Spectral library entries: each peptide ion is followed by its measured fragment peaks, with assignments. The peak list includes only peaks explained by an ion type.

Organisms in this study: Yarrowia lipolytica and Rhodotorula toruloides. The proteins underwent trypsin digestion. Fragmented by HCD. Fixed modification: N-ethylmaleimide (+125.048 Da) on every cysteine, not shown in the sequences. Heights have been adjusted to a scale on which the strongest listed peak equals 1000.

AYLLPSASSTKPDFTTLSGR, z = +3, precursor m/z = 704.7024
#1 [136.0754,60] "imm. Y"
#2 [175.1186,20] "y(1)"
#3 [207.1125,140] "a(2)"
#4 [235.1076,219] "b(2)"
#5 [238.1187,13] "int(PSA-H2O)"
#6 [256.1287,10] "int(PSA)"
#7 [343.1610,15] "int(PSAS)"
#8 [348.1917,260] "b(3)"
#9 [433.2776,11] "a(4)"
#10 [461.2767,22] "b(4)"
#11 [588.9768,26] "y(17)+++"
#12 [634.3517,11] "y(6)"
#13 [655.3334,16] "y(12)++"
#14 [698.8571,24] "y(13)++"
#15 [734.3772,43] "y(14)++"
#16 [777.8909,66] "y(15)++"
#17 [781.4214,31] "y(7)"
#18 [817.4100,51] "y(16)-H2O++"
#19 [826.4174,1000] "y(16)++"
#20 [873.9624,12] "y(17)-H2O++"
#21 [882.9572,173] "y(17)++"
#22 [939.5000,142] "y(18)++"
#23 [993.4976,224] "y(9)"
#24 [1121.5919,28] "y(10)"
#25 [1222.6375,23] "y(11)"
#26 [1309.6683,17] "y(12)"
#27 [1396.7212,12] "y(13)"
Estimated probability: 0.99

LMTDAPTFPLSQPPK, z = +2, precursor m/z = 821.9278
#1 [120.0795,61] "imm. F"
#2 [147.1118,56] "y(1)"
#3 [217.1359,161] "a(2)"
#4 [245.1315,76] "b(2)"
#5 [288.1198,80] "int(TDA)"
#6 [341.2175,335] "y(3)"
#7 [419.1606,83] "int(MTDA)"
#8 [514.2352,90] "b(5)-H2O"
#9 [532.2408,97] "b(5)"
#10 [556.3130,170] "y(5)"
#11 [766.4442,236] "y(7)"
#12 [913.5178,77] "y(8)"
#13 [1111.6136,1000] "y(10)"
#14 [1182.6669,87] "y(11)"
#15 [1297.6729,95] "y(12)"
#16 [1398.7136,93] "y(13)"
Estimated probability: 0.99

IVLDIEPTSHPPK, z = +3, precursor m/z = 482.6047
#1 [185.1653,854] "a(2)"
#2 [213.1604,365] "b(2)"
#3 [244.1659,72] "y(2)"
#4 [328.1886,66] "int(VLD)"
#5 [341.2209,346] "y(3)"
#6 [342.2043,121] "int(LDI)"
#7 [382.2103,258] "y(7)++"
#8 [423.2014,77] "int(PTSH)"
#9 [437.7264,130] "y(8)-H2O++"
#10 [441.2750,86] "b(4)"
#11 [471.2490,111] "int(LDIE)"
#12 [503.2758,123] "y(9)++"
#13 [560.7900,185] "y(10)++"
#14 [565.3094,60] "y(5)"
#15 [617.3315,453] "y(11)++"
#16 [666.8682,117] "y(12)++"
#17 [763.4141,1000] "y(7)"
#18 [874.4452,87] "y(8)-H2O"
#19 [892.4595,248] "y(8)"
#20 [1005.5384,130] "y(9)"
#21 [1120.5703,131] "y(10)"
Estimated probability: 0.99